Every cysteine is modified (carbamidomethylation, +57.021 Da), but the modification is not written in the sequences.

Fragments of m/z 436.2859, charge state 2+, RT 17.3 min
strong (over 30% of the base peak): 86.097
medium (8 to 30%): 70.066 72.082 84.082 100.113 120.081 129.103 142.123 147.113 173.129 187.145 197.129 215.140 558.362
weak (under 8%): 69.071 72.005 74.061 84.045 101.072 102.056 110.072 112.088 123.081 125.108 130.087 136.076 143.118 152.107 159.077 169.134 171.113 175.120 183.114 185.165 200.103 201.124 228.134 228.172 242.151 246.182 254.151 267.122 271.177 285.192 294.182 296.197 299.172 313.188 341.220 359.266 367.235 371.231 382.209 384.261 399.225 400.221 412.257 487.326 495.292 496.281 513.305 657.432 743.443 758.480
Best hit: ITVAGALVK, secure
Molecular formula: C40H74N10O11
Intensity explained: 71%
Backbone bonds with an ion: 7 of 8
Source protein: Small ribosomal subunit protein uS4 (rpsD, A0A0K2G9P3)
Observed mass: 870.557 Da
Residues whose order the peaks leave open: G5-A6
Peak assignments: 72.082 immonium V; 74.061 immonium T; 84.082 immonium K-NH3; 86.097 immonium L/I; 129.103 y(1)-H2O; 130.087 y(1)-NH3; 143.118 internal-VA-CO; 147.113 y(1); 171.113 internal-VA; 173.129 internal-TV-CO; 183.114 internal-TV-H2O; 187.145 a(2); 197.129 b(2)-H2O; 200.103 internal-AGA; 201.124 internal-TV; 215.140 b(2); 228.134 internal-VAG; 228.172 y(2)-H2O; 242.151 internal-GAL; 246.182 y(2); 296.197 b(3)-H2O; 299.172 internal-VAGA; 313.188 internal-AGAL; 341.220 internal-GALV; 359.266 y(3); 367.235 b(4)-H2O; 371.231 y(8)-NH3++; 487.326 y(5); 495.292 b(6)-H2O; 513.305 b(6); 558.362 y(6); 657.432 y(7); 758.480 y(8)

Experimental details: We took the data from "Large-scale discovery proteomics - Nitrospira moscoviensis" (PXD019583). The sample originates from Nitrospira moscoviensis. The enzyme used for digestion was trypsin. Spectra were acquired on Q Exactive.